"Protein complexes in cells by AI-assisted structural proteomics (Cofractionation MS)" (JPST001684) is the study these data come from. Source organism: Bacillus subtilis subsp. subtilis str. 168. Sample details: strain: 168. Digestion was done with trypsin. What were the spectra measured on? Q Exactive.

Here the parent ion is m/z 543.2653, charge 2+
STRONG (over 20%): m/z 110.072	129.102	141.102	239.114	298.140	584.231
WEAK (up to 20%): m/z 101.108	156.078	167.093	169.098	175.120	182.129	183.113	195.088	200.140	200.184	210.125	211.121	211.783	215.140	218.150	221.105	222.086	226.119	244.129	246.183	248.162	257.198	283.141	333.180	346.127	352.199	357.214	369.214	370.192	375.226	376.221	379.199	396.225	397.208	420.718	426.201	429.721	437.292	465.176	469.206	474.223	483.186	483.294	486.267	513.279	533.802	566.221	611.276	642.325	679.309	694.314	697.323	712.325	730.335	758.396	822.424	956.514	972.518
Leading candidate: QVTDEHGATK, 90%
Modified residues: none
Formula: C44H72N14O18
Monoisotopic mass: 1084.5149 Da
Share of listed intensity explained: 29%
Bonds covered: 4 of 9
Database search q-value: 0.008
From protein: Copper-binding protein CutI (cutI, P94431)
Location: 157-166
Species: Bacillus subtilis
Observed mass: 1084.516 Da
Residues whose order the peaks leave open: Q1-D4, G7-A8, T9-K10
Annotation: 129.102 [y1-H2O] | 110.072 [immonium H] | 200.140 [a2] | 376.221 [y4] | 513.279 [y5] | 210.125 [b2-H2O] | 248.162 [y2] | 642.325 [y6] | 101.108 [immonium K] | 426.201 [b4-H2O]